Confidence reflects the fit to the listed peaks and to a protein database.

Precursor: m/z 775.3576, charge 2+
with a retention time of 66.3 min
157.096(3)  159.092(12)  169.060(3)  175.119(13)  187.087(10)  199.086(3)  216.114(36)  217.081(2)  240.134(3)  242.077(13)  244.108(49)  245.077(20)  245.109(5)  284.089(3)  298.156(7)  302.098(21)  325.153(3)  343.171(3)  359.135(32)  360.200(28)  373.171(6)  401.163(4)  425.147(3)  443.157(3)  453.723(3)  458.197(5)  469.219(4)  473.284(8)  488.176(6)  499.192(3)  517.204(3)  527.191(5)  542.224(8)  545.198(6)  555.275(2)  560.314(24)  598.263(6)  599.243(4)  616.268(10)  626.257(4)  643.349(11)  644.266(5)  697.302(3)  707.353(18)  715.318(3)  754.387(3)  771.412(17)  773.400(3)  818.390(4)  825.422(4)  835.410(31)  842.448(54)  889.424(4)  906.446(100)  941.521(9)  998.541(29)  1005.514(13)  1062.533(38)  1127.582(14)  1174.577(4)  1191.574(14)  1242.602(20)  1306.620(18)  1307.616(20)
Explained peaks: 175.119 -> y1 +R, 360.200 -> y3 +GQ, 473.284 -> y4 +L, 560.314 -> y5 +S, 707.353 -> y6 +M[Oxidation], 835.410 -> y7 +Q, 906.446 -> y8 +A, 453.723 -> y8²⁺, 1005.514 -> y9 +V, 1062.533 -> y10 +G, 1191.574 -> y11 +E, 1306.620 -> y12 +D, 244.108 -> b2 +GW, 359.135 -> b3 +D, 488.176 -> b4 +E, 545.198 -> b5 +G, 644.266 -> b6 +V, 343.171 -> y3-NH3, 643.349 -> y6-CH4SO, 771.412 -> y7-CH4SO, 818.390 -> y7-NH3, 842.448 -> y8-CH4SO, 889.424 -> y8-NH3, 941.521 -> y9-CH4SO, 998.541 -> y10-CH4SO, 1127.582 -> y11-CH4SO, 1242.602 -> y12-CH4SO, 527.191 -> b5-H2O, 626.257 -> b6-H2O, 697.302 -> b7-H2O, 216.114 -> a2, 517.204 -> a5, 616.268 -> a6, 157.096 -> int(GV), 217.081 -> int(DE-CO), 245.077 -> int(DE), 284.089 -> int(DEG-H2O), 302.098 -> int(DEG), 401.163 -> int(DEGV), 159.092 -> imm(W), 1307.616 -> y12 iso1
Sequence: GWDEGVAQM[Oxidation]SLGQR
Confidence: high, 99%
Calculated mass: 1548.6991 Da
Mass error: +1.0 ppm
Share of listed intensity explained: 87%
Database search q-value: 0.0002
Order not shown by the fragments: G1-W2, G12-Q13

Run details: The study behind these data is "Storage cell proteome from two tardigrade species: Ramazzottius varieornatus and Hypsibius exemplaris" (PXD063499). Species listed for the study: Ramazzottius varieornatus and Hypsibius exemplaris. Recorded for this sample: material: storage cells; treatment: starved 48 h. Cleavage enzyme: trypsin. Instrument and fragmentation method: Orbitrap Exploris 480, HCD.